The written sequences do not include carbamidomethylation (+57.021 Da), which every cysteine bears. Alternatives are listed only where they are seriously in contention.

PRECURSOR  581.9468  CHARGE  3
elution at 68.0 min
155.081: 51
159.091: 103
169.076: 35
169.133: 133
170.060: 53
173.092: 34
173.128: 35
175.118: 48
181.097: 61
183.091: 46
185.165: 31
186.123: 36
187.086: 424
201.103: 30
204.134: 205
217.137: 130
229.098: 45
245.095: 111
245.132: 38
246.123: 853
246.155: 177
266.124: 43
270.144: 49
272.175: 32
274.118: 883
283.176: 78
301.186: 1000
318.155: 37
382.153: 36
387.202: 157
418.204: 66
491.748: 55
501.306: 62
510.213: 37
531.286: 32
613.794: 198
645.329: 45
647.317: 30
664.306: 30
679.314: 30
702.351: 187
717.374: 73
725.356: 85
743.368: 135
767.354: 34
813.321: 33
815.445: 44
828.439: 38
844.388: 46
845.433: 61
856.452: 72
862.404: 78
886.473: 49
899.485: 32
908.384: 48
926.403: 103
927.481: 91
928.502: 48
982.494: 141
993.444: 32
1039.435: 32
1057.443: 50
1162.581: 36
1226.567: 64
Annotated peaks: y2 (204.134); y3 (301.186); y5 (501.306); y7 (717.374); y8 (845.433); y9 (982.494); y9^2 (491.748); y11^2 (613.794); y12^2 (679.314); b2 (274.118); b3 (387.202); y2-H2O (186.123); y3-H2O (283.176); y11-CH4SO (1162.581); y12-CH4SO^2 (647.317); a2 (246.123); PG internal (155.081); LM-CO internal (217.137); PM(+15.99) internal (245.095); LM internal (245.132); HQ internal (266.124); PM(+15.99)H internal (382.153); PM(+15.99)HQ internal (510.213); imm W (159.091)
Call: SWLMPM(+15.99)HQTDSLPGK
Probability: 0.98
Chemical formula: C76H118N20O23S2
Calculated mass: 1742.8120 Da
Precursor error: +3.8 ppm
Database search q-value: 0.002
Precursor neutral mass: 1742.819 Da

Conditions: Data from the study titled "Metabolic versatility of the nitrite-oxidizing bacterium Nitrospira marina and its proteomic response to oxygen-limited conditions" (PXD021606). The sample was obtained from Nitrospira marina Nb-295. The proteins underwent trypsin digestion. Which instrument? Q Exactive.